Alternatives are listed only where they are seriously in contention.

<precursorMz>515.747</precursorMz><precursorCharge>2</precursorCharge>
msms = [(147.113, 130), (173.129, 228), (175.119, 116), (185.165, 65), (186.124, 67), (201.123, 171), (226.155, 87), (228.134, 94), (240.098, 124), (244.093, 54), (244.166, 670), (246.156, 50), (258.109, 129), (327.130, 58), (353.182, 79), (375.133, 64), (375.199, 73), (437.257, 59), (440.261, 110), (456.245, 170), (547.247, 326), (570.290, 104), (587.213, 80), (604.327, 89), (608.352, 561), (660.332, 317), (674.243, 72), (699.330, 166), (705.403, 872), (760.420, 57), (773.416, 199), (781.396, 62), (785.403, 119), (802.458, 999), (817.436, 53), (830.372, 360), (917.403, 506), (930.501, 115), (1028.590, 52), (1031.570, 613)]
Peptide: LSMENPDPK 99%
Mods: none
Molecular formula: C43H71N11O16S
Intensity explained: 33%
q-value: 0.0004
Source protein: Insulin receptor substrate 2 (Irs2, P81122)
Protein positions: 743-751
Neutral mass: 1029.479 Da
Order not fixed by the main ion series: P6-D7
Identified fragments:
- 147.113: y1
- 244.166: y2
- 456.245: y4
- 570.290: y5
- 699.330: y6
- 830.372: y7
- 917.403: y8
- 201.123: b2
- 226.155: y2-H2O
- 173.129: a2
- 327.130: int(NPD)
- 375.133: int(MEN)

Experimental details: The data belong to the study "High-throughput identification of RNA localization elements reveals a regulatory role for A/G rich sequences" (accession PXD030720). Organism: Mus musculus. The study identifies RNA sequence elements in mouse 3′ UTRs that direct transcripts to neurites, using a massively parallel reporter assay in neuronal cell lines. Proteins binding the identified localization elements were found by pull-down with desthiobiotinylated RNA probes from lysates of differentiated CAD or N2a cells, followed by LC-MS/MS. Sample conditions: material: RNA pull-down eluate from differentiated neuronal cell lysate; extract: desthiobiotinylated RNA affinity purification. Proteolysis: trypsin. MS instrument: Q Exactive HF. Note that fragments of known charge are reported as if singly charged.